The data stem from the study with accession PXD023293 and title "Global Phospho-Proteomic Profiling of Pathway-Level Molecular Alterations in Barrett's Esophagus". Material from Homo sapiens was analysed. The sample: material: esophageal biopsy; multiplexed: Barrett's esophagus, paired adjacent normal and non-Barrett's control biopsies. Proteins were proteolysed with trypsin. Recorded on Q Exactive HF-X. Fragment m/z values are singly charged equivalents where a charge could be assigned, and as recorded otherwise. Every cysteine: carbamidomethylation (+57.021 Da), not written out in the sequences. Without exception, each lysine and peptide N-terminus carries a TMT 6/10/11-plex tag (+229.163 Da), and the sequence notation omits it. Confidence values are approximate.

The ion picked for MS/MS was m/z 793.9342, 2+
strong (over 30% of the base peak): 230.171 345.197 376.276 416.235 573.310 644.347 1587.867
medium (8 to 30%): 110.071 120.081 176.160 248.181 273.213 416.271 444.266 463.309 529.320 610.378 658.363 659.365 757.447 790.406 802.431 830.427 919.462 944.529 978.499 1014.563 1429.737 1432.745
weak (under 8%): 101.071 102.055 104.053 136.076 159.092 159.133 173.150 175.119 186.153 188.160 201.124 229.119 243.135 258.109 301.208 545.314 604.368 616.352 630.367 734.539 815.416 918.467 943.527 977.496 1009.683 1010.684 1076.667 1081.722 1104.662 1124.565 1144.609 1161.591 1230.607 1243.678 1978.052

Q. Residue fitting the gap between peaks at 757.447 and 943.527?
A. The match is tryptophan (W): gap 186.080, residue mass 186.079.

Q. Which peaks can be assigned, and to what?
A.
  102.055 immonium E
  120.081 immonium F
  159.092 immonium W
  230.171 whole tag
  345.197 b1+
  376.276 y1+
  416.271 a2+
  444.266 b2+
  463.309 y2+
  545.314 a3+
  573.310 b3+
  610.378 y3+
  616.352 a4+
  644.347 b4+
  757.447 y4+
  802.431 a5+
  830.427 b5+
  943.527 y5+
  977.496 b6+
  1014.563 y6+
  1124.565 b7+

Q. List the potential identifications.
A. DVEAWFFSK, confident

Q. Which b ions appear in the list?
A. b1, b2, b3, b4, b5, b6 and b7.

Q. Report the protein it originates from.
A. Keratin, type I cytoskeletal 15 (KRT15, P19012), residues 292 to 300.

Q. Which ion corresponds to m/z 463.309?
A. Ion: y2+. m/z: 463.309. Corresponds to the last 2 residues (SK), charge 1+.